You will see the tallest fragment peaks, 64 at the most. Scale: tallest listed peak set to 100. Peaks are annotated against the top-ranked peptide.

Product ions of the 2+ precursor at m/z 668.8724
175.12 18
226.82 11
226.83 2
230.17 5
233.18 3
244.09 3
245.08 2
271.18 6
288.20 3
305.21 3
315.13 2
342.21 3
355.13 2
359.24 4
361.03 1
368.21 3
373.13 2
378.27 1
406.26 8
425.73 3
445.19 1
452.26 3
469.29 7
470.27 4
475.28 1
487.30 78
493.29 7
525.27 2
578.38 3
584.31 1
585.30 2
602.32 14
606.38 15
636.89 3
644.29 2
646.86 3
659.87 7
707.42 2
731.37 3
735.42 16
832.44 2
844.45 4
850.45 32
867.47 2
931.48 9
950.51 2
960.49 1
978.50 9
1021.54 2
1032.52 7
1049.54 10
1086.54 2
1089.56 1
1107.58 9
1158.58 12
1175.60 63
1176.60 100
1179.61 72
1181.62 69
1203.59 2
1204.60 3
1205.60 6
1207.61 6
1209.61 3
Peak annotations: 175.12: y1 | 271.18: y2-NH3 | 288.20: y2 | 305.21: cleaved tag | 315.13: internal DQA | 342.21: y3-NH3 | 355.13: internal EDQ-H2O | 359.24: y3 | 373.13: internal EDQ | 378.27: a1 | 406.26: b1 | 445.19: internal SIED | 469.29: y4-H2O | 470.27: y4-NH3 | 475.28: b2-H2O | 487.30: y4 | 493.29: b2 | 578.38: a3 | 584.31: y5-H2O | 585.30: y5-NH3 | 602.32: y5 | 606.38: b3 | 659.87: prec-H2O 2+ | 707.42: a4 | 731.37: y6 | 735.42: b4 | 832.44: b5-H2O | 844.45: y7 | 850.45: b5 | 931.48: y8 | 950.51: a6 | 960.49: b6-H2O | 978.50: b6 | 1021.54: a7 | 1032.52: b7-NH3 | 1049.54: b7
Peptide: [TMTpro]-TSIEDQALR
Assignment confidence: 0.99
Chemical formula: C50[13C]7H98N14[15N]2O20; Mass error: -1.2 ppm; Explained intensity: 43%; Backbone bonds with an ion: 8 of 8; From protein: CcpA protein (ccpA, Q6MPF1); Position in protein: 137-145; Taxon: Bdellovibrio bacteriovorus; Neutral mass: 1335.730 Da; Order taken from the database: none

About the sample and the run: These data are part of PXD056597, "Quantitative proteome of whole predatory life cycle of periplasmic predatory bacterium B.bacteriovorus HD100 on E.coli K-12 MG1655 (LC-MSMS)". Organism: Bdellovibrio bacteriovorus HD100. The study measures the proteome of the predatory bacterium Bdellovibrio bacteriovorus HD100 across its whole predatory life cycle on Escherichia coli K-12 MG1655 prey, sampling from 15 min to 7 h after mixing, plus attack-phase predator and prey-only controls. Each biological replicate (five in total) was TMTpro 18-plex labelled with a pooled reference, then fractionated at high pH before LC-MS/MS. Sample details: strain: HD100 and K-12 MG1655; material: cell pellet; genotype: wild type; medium: Ca/HEPES buffer. Protease: trypsin. Acquisition instrument: Orbitrap Fusion Lumos.